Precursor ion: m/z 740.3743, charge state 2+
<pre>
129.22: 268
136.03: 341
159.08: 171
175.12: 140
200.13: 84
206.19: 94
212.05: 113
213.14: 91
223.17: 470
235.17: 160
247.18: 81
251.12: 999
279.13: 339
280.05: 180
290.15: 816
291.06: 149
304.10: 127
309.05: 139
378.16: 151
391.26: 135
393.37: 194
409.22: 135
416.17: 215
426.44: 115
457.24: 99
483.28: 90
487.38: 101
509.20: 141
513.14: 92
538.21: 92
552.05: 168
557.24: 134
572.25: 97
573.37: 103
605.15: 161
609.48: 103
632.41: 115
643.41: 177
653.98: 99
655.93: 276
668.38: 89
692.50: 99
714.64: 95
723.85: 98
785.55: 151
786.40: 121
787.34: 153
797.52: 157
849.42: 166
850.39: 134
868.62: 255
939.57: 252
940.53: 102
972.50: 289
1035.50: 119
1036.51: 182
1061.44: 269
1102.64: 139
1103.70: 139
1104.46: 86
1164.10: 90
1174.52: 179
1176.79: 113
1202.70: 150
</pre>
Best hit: MFVYAAEVAHSVR (99%)
Precursor error: +0.0 ppm
Share of listed intensity explained: 28%
Protein: Pyridine nucleotide-disulfide oxidoreductase dimerization region (gorA, I7G0D4)
Species: Mycolicibacterium smegmatis
Stretches of unproven order: M1-F2, V8-V12
Peak labels: a2 251.12 | immonium Y 136.03 | b2 279.13 | y8 868.62 | y9 939.57 | y10²⁺ 552.05 | y7 797.52 | b3 378.16 | y1 175.12 | y10 1102.64 | y9 M+1 940.53 | y6 668.38

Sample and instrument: Sample from Mycolicibacterium smegmatis. Sample conditions: material: whole cells; medium: Middlebrook 7H9; time: mid-exponential phase (OD600 0.8); genotype: wild type. Enzyme: trypsin. Acquired on Orbitrap Fusion. The fragment scans are low resolution (about ±0.5 m/z).